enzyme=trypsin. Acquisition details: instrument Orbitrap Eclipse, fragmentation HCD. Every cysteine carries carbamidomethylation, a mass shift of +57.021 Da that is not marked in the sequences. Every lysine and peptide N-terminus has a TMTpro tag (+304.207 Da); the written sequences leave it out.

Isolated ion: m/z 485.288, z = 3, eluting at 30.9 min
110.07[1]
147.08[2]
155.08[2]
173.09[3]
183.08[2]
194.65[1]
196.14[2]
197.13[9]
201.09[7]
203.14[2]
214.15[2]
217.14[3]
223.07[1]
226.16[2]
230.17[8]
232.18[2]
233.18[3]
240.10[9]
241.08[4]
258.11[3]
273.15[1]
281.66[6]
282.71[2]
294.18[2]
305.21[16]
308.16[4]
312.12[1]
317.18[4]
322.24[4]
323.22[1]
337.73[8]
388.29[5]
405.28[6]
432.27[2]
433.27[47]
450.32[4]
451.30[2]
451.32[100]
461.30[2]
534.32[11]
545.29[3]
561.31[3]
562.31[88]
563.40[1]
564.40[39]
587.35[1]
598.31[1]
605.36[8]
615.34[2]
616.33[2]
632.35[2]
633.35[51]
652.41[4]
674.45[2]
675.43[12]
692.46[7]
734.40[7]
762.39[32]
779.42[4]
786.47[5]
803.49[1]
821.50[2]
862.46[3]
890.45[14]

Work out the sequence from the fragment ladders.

The precursor has m/z 485.288 and charge 3+, which gives a neutral mass of 1452.842 Da.

y ladder (C-terminus first), start = water + proton (19.018):
y1 451.32: +432.30 = K(+304.21)
y2 564.40: +113.08 = L/I
y3 692.46: +128.06 = Q
y4 821.50: +129.04 = E
Subtracting the last y ion from MH+: 632.35 = a stretch of undetermined residues

b-ion ladder, read starting at the N-terminus, from a single proton (1.007):
b1 433.27: +432.26 = Q with the terminal +304.21
b2 562.31: +129.04 = E
b3 633.35: +71.04 = A
b4 762.39: +129.04 = E
b5 890.45: +128.06 = Q
(MH+ - H2O) less the final b ion: 545.39 = tentatively K(+304.21) + L/I, order unknown

QEAEQLK matches; calculated mass 1452.843 Da. The mass differences alone cannot distinguish L from I.

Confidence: secure
Matched peaks:
m/z 451.32: y1
m/z 226.16: y1 2+
m/z 564.40: y2
m/z 282.71: y2 2+
m/z 692.46: y3
m/z 821.50: y4
m/z 433.27: b1
m/z 562.31: b2
m/z 633.35: b3
m/z 762.39: b4
m/z 890.45: b5
m/z 674.45: y3-H2O
m/z 675.43: y3-NH3
m/z 803.49: y4-H2O
m/z 545.29: b2-NH3
m/z 615.34: b3-H2O
m/z 616.33: b3-NH3
m/z 405.28: a1
m/z 534.32: a2
m/z 605.36: a3
m/z 734.40: a4
m/z 862.46: a5
m/z 173.09: internal EA-CO
m/z 183.08: internal EA-H2O
m/z 201.09: internal EA
m/z 240.10: internal EQ-H2O
m/z 258.11: internal EQ
m/z 305.21: whole tag